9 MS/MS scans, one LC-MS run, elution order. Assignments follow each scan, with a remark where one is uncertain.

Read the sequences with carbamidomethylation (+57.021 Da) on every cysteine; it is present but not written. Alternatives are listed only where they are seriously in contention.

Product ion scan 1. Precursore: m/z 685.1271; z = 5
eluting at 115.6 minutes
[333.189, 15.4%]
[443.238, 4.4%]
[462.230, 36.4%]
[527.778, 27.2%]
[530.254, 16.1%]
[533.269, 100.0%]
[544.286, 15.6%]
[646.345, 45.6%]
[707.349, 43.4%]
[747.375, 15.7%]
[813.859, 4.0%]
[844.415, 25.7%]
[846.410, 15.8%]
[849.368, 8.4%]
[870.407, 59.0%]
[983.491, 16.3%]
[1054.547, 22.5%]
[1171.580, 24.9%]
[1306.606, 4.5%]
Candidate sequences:
#1 ELKKEDEDALPVEDENTKPEDDAYLAETGR isolated at M+2	about even
Identified fragments: y3 = 333.189, y4 = 462.230, y5 = 533.269, y6 = 646.345, b10 = 1171.580

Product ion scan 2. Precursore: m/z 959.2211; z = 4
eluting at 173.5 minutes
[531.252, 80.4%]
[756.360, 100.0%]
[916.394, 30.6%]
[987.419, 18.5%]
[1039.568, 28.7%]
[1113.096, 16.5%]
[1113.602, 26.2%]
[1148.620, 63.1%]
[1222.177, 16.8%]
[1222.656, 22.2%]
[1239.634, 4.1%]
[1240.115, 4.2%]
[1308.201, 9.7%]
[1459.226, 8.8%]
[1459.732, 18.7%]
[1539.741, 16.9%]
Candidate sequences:
#1 INQLVVRPTLQTTRDDNIFAFGDCAACPQPGSDR isolated at M+1	highly likely
Protein match: NADH dehydrogenase (ndh, Q88Q70)
Identified fragments: y5 = 531.252, y7 = 756.360, y8 = 916.394, y9 = 987.419, b18++ = 1039.568, b19++ = 1113.096, b20++ = 1148.620, b21++ = 1222.177, b23++ = 1308.201, b26++ = 1459.226, b19++ isotope = 1113.602, b26++ isotope = 1459.732

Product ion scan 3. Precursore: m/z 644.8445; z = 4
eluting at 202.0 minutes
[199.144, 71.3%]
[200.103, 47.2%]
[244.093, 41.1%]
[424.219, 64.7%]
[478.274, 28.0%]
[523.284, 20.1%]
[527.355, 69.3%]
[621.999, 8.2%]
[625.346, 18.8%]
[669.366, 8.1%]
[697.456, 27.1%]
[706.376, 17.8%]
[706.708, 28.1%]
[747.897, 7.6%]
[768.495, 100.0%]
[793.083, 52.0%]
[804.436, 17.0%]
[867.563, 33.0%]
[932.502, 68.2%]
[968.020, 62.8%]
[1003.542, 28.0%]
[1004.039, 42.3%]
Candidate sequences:
#1 VVAGDQAAGAQLQEMLRPFVYRR isolated at M+1	highly likely
Protein match: Bifunctional glutamine synthetase adenylyltransferase/adenylyl-removing enzyme (glnE, Q88QZ4)
Identified fragments: y11++ = 747.897, y12++ = 804.436, y15++ = 932.502, y15+++ = 621.999, y16++ = 968.020, y17++ = 1003.542, y17+++ = 669.366, y21+++ = 793.083, b2 = 199.144, b5-H2O = 424.219, int QA = 200.103, int DQ = 244.093, y17++ isotope = 1004.039

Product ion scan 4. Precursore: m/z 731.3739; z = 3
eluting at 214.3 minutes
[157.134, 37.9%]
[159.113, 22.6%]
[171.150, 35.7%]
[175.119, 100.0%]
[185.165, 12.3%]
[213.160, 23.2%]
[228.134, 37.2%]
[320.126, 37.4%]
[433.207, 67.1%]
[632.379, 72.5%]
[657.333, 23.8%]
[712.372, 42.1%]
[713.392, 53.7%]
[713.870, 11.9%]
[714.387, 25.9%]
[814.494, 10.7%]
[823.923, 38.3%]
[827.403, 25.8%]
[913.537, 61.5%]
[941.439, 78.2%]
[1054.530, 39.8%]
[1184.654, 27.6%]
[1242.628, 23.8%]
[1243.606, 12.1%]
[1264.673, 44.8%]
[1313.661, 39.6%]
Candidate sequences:
#1 LGFDLGYIASTLNN[Deamidated]HTDIAR	almost certain
Protein match: NAD-specific glutamate dehydrogenase (gdhB, Q88L55)
Identified fragments: y1 = 175.119, y6 = 712.372, y7 = 827.403, y8 = 941.439, y9 = 1054.530, y11 = 1242.628, y12 = 1313.661, y12++ = 657.333, y13++ = 713.870, y15++ = 823.923, b4 = 433.207, int LN = 228.134, int GFD = 320.126

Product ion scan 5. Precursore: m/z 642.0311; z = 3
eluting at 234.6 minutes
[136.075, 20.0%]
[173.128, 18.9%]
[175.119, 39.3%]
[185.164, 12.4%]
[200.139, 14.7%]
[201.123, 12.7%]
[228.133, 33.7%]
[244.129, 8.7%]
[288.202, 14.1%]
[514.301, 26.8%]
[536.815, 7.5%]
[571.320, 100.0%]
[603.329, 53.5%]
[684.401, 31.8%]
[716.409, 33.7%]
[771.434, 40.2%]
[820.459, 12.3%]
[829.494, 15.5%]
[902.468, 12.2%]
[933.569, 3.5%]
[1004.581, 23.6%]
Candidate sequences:
#1 GGLVALTHALAM[Oxidation]SLGPEIR isolated at M+2	highly likely
Protein match: Enzyme (PP_2002, Q88LD3)
Identified fragments: y1 = 175.119, y2 = 288.202, y4 = 514.301, y5 = 571.320, y6 = 684.401, y7 = 771.434, b3 = 228.133, b9 = 820.459, b11 = 1004.581, a3 = 200.139, int SL-CO = 173.128, int SL = 201.123

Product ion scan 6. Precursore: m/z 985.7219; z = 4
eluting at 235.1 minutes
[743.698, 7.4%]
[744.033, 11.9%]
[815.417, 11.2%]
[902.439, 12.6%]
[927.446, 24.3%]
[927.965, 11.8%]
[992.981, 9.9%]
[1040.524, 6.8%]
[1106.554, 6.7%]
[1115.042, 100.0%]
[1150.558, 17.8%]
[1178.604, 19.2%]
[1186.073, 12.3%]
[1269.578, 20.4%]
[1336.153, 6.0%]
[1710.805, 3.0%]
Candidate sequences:
#1 GHGFSAQELLGGDPAMAAPFMGGEFATIYLSPKDYHR isolated at M+1	highly likely
Protein match: Phosphatidylserine decarboxylase proenzyme (psd, Q88DB9)
Identified fragments: y6 = 815.417, y7 = 902.439, y9 = 1178.604, y17++ = 992.981, y19++ = 1115.042, y19+++ = 743.698, y20++ = 1150.558, y21++ = 1186.073, b9 = 927.446, b10 = 1040.524, b13 = 1269.578, b18 = 1710.805, y19+++ isotope = 744.033

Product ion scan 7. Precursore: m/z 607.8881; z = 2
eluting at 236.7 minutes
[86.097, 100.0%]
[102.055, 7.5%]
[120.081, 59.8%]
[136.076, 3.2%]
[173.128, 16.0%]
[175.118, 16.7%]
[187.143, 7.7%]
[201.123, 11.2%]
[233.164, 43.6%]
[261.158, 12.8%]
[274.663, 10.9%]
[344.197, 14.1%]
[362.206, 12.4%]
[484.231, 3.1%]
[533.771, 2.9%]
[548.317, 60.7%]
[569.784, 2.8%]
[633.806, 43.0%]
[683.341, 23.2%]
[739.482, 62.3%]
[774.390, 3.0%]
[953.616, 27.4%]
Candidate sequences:
#1 FITLPLLQLR isolated at M+1	more likely than not
Identified fragments: y1 = 175.118, y6 = 739.482, y8 = 953.616, b2 = 261.158, b3 = 362.206, b3-H2O = 344.197, a2 = 233.164, imm L/I = 86.097, imm F = 120.081

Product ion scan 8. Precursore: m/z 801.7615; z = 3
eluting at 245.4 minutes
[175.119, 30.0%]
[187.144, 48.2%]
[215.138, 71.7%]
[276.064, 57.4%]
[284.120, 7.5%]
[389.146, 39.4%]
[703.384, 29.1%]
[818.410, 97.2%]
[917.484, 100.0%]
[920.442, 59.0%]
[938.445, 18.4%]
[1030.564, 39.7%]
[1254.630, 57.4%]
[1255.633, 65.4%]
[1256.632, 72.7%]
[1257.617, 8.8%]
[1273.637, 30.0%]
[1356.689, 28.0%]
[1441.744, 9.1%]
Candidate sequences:
#1 TLLATYLGQPADGALVDTWLQR isolated at M+1	highly likely
Protein match: Heptose kinase WapQ (PP_0346, Q88QY8)
Identified fragments: y1 = 175.119, y5 = 703.384, y6 = 818.410, y7 = 917.484, y8 = 1030.564, y11 = 1273.637, y13 = 1441.744, b2 = 215.138, y11-H2O = 1255.633, y11-NH3 = 1256.632, a2 = 187.144

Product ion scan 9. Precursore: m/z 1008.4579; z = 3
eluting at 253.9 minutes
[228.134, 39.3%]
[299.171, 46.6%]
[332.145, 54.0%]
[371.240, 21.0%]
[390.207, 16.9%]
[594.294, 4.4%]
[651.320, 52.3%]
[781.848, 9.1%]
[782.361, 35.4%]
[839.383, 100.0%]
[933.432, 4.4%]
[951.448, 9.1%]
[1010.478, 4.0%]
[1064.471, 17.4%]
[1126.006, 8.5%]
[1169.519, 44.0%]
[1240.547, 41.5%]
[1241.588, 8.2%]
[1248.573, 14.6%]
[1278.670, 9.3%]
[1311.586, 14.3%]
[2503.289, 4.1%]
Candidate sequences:
#1 NIAYGEADVMIAGGAEM[Oxidation]AACGLGMGGFGASR isolated at M+3	highly likely
Protein match: 3-oxoacyl-[acyl-carrier-protein] synthase 2 (fabF, Q88LL4)
Identified fragments: y4 = 390.207, y6 = 594.294, y7 = 651.320, y8 = 782.361, y9 = 839.383, y12 = 1169.519, y13 = 1240.547, y14 = 1311.586, b2 = 228.134, b3 = 299.171, b9 = 933.432, b10 = 1064.471

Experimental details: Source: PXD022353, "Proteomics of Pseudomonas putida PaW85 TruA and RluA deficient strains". Species of origin: Pseudomonas putida KT2440. Sample details: strain: PaW85 (KT2440 isogenic); material: whole cells; genotype: truA deletion; medium: M9 glucose + casamino acids; time: mid-log phase. enzyme=trypsin. Instrument | LTQ Orbitrap XL.